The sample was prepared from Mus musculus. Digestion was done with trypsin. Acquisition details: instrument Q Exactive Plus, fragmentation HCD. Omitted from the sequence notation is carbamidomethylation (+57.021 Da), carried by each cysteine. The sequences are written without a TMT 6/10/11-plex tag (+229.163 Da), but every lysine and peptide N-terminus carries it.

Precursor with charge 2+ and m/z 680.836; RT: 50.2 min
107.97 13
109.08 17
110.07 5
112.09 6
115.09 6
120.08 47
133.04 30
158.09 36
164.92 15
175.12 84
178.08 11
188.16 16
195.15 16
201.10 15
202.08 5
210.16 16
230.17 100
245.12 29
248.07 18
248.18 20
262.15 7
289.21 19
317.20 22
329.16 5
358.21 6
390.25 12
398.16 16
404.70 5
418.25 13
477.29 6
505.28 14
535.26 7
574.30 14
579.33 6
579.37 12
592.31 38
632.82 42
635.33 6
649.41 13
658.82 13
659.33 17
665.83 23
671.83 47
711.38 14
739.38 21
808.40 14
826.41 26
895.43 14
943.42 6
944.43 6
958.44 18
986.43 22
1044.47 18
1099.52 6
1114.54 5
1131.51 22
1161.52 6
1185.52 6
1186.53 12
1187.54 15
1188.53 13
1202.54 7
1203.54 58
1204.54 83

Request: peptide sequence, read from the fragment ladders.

For the precursor at m/z 680.836 in charge state 2+, the neutral mass is 1359.657 Da.

With water plus a proton (19.018) as the starting point, the y ladder from the C-terminus reads:
y1 175.12: +156.10 = R
y2 262.15: +87.03 = S
y4 535.26: +273.11 = possibly C(+57.02) + L/I, or S + W
y(n) 943.42: +408.16 = residues left unassigned
y(n) 1044.47: +101.05 = T
End of the y ladder to MH+: 316.19 = S with the terminal +229.16

b ladder from the N-terminus, baseline proton = 1.007:
b1 317.20: +316.19 = S with the terminal +229.16
b2 418.25: +101.05 = T
b3 505.28: +87.03 = S
b4 592.31: +87.03 = S
b5 739.38: +147.07 = F
b6 826.41: +87.03 = S
b7 986.43: +160.02 = C(+57.02)
b8 1099.52: +113.09 = L/I
From the end of the b ladder to the whole peptide (MH+, less water): 243.13 = possibly R + S

The matched peptide reads STSSFSCLSR and has a calculated mass of 1359.666 Da. These steps cannot tell L from I.

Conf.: near certain
Explained peaks: {"112.09": "immonium R-NH3", "120.08": "immonium F", "133.04": "immonium C(cam)", "158.09": "y1-NH3", "175.12": "y1", "230.17": "intact tag", "245.12": "y2-NH3", "248.07": "int SC", "262.15": "y2", "289.21": "a1", "317.20": "b1", "358.21": "y3-NH3", "390.25": "a2", "418.25": "b2", "477.29": "a3", "505.28": "b3", "535.26": "y4", "574.30": "b4-H2O", "592.31": "b4", "671.83": "parent-H2O++", "711.38": "a5", "739.38": "b5", "808.40": "b6-H2O", "826.41": "b6", "943.42": "y8", "944.43": "y8 13C", "958.44": "a7", "986.43": "b7", "1044.47": "y9", "1099.52": "b8"}